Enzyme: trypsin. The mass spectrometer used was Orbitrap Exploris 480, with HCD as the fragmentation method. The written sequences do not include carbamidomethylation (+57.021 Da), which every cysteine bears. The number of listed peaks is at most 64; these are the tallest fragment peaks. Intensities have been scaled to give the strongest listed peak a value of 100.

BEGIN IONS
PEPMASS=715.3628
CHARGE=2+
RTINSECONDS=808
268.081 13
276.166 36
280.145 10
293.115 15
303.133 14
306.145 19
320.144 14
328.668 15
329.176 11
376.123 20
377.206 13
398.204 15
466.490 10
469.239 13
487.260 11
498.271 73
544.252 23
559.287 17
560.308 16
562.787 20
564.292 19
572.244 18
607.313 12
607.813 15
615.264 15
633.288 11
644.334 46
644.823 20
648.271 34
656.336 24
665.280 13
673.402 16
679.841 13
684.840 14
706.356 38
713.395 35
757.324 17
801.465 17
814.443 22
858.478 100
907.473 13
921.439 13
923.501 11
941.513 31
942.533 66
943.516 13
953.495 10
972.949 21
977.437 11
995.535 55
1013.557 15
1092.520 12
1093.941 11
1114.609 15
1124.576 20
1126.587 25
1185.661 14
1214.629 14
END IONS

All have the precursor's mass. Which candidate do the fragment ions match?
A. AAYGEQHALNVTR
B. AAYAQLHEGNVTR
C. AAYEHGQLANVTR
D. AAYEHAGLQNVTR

AAYEHGQLANVTR, listed as C. Matched fragment ions of the b and y series: 8 for A, 6 for B, 13 for C and 10 for D.

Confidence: 99%
Peaks accounted for: 276.166: y2, 560.308: y5, 673.402: y6, 801.465: y7, 858.478: y8, 995.535: y9, 498.271: y9^2+, 1124.576: y10, 562.787: y10^2+, 679.841: y12^2+, 306.145: b3, 572.244: b5, 757.324: b7, 544.252: a5, 706.356: precursor-18^2+, 293.115: internal YE